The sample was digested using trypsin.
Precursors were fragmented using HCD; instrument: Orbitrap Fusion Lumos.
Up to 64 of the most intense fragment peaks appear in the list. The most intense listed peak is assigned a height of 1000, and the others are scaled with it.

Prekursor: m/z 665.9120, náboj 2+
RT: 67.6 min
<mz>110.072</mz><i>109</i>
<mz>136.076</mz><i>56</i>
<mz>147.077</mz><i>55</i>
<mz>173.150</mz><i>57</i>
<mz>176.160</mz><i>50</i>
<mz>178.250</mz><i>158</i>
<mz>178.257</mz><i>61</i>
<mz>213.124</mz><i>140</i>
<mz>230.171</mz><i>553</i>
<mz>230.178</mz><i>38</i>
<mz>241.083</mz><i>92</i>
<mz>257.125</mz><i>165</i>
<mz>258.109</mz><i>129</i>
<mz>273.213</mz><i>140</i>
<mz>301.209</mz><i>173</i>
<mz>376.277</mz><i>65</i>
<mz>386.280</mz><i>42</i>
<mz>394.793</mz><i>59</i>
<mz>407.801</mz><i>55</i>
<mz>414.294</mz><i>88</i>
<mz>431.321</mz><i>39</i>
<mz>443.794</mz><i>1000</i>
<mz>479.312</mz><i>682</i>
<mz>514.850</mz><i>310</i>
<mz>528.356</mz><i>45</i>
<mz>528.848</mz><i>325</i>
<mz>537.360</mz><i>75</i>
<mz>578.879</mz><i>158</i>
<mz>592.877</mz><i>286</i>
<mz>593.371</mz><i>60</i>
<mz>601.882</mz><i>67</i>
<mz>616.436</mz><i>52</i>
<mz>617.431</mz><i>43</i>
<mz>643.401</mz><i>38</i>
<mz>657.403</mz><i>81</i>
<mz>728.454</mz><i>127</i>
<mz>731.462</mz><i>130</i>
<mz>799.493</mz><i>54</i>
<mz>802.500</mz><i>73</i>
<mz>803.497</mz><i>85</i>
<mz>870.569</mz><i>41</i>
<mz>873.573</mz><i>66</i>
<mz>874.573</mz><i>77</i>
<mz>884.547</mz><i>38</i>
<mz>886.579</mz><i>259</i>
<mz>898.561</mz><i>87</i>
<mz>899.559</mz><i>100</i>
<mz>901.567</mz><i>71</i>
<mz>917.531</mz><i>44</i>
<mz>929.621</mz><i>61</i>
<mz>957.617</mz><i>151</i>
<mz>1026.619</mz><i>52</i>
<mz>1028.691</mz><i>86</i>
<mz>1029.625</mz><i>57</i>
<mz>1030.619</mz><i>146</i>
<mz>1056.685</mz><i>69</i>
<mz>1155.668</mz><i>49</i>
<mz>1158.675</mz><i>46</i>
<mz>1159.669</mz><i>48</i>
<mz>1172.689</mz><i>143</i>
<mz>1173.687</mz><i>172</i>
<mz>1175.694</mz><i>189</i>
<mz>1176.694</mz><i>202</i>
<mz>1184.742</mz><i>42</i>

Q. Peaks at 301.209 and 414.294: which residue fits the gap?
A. Between the peaks lies a gap of 113.085, matching leucine or isoleucine (L/I), for which the residue mass is 113.084.

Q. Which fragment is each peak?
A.
443.794 b4²⁺
479.312 b5²⁺
230.171 tag ion
528.848 b6²⁺
592.877 b7²⁺
886.579 b4
301.209 b1
257.125 y2-H2O
957.617 b5
1030.619 y7
273.213 a1
258.109 y2-NH3
414.294 b2
1028.691 a6
657.403 p-NH3²⁺
1056.685 b6
929.621 a5
147.077 y1
917.531 y6
1184.742 b7
643.401 internal K[+229.1629]DAV

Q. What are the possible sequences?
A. [+229.1629]-ALK[+229.1629]DAVQQ, probability 99%

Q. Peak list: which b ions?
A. b1, b2, b4, b5, b6 and b7.

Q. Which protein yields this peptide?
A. Histone family protein DNA-binding protein (Dhaf_0135, B8FZC1), residues 84 to 91.

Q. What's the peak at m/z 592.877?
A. The signal at m/z 592.877 is annotated b7²⁺: the first 7 residues (ALKDAVQ), charge 2+.